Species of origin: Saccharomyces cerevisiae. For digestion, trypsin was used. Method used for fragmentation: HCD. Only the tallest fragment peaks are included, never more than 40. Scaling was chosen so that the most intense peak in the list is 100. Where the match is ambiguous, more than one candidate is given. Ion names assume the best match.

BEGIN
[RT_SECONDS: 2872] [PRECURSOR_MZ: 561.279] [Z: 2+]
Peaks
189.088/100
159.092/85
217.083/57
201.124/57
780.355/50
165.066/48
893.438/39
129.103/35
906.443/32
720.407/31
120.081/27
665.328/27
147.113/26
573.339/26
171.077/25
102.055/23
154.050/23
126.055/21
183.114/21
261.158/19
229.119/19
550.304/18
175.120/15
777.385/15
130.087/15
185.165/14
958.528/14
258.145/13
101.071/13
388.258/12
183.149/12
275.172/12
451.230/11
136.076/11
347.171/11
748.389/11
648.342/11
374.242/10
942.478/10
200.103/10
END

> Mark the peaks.
175.120 -> y1 +R, 451.230 -> y3 +FE, 550.304 -> y4 +V, 665.328 -> y5 +D, 780.355 -> y6 +D, 893.438 -> y7 +I, 229.119 -> b2 +EV, 102.055 -> a1, 201.124 -> a2, 120.081 -> imm. F

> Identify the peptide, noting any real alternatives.
EVIDDVFER, very strong, 99%

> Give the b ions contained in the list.
b2.

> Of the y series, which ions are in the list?
y1, y3, y4, y5, y6 and y7.

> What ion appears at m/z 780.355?
Peak m/z 780.355 -> y6: the last 6 residues (DDVFER), charge 1+.